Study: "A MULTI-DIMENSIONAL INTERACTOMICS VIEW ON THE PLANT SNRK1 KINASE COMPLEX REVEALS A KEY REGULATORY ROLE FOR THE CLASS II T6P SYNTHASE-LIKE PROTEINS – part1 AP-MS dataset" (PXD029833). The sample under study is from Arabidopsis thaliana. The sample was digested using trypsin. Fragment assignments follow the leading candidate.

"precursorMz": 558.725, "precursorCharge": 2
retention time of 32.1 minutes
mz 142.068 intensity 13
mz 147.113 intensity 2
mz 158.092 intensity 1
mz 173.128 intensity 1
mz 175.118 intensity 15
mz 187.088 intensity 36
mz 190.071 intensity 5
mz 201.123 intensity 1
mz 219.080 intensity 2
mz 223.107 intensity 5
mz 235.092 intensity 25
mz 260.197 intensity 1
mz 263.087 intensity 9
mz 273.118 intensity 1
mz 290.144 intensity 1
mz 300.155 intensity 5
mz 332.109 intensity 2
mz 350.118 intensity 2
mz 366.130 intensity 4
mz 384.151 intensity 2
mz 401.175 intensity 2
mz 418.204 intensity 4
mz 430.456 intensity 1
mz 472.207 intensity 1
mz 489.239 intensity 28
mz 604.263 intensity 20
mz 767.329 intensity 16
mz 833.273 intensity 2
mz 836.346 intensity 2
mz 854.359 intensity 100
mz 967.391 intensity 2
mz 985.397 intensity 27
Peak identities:
mz,ion
158.092,y1-NH3
175.118,y1
219.080,internal-MS
235.092,a2
263.087,b2
273.118,y2-NH3
290.144,y2
332.109,b3-H2O
350.118,b3
366.130,internal-SYD
401.175,y3-NH3
418.204,y3
472.207,y4-NH3
489.239,y4
604.263,y5
767.329,y6
836.346,y7-H2O
854.359,y7
967.391,y8-H2O
985.397,y8
Candidates, best first:
* MMSYDAQDR 99%
Modified residues: none
Elemental formula: C44H69N13O17S2
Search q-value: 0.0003
Stretches of unproven order: none